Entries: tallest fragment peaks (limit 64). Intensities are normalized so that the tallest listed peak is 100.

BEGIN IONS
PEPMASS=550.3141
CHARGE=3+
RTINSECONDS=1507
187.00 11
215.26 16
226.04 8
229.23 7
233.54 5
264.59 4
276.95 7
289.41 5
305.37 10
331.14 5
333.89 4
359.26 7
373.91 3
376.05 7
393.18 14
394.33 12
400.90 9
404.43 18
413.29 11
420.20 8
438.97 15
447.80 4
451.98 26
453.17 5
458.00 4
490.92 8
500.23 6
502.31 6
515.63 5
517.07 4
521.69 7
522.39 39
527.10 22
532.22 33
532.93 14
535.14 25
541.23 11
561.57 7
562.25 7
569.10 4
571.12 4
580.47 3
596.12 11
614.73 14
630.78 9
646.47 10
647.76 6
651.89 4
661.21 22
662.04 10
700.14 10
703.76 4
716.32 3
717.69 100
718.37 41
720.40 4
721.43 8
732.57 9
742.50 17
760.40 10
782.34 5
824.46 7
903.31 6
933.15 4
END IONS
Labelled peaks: a2 = 187.00; b2 = 215.26; y7-H2O²⁺ = 393.18; y4 = 532.22; b5 = 562.25; y12²⁺ = 661.21; y13²⁺ = 717.69
Call: TLLYAINGGVDEKKK
Confidence: fairly confident
Mods: none | Elemental formula: C74H125N19O23 | Monoisotopic mass: 1647.9196 Da | Error: +0.5 ppm | Backbone bonds with an ion: 4 of 14 | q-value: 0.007 | Protein match: Formate acetyltransferase (C8U37_10827, A0A2T5IKY9) | Taxon: Trichococcus patagoniensis | Observed mass: 1647.920 Da | Order not fixed by the main ion series: T1-L2, Y4-A5, I6-D11, E12-K15

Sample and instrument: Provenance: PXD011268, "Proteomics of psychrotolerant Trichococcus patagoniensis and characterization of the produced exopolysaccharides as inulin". Material from Trichococcus patagoniensis was analysed. Sample conditions: strain: DSM 18806T; material: cells; treatment: growth at 30 °C; extract: French press lysate, in-gel tryptic digest; fraction: gel slice a. Cleavage enzyme: trypsin. MS instrument: LTQ Orbitrap | fragmentation: CID. Fragment masses are of low resolution, good to about 0.5 m/z.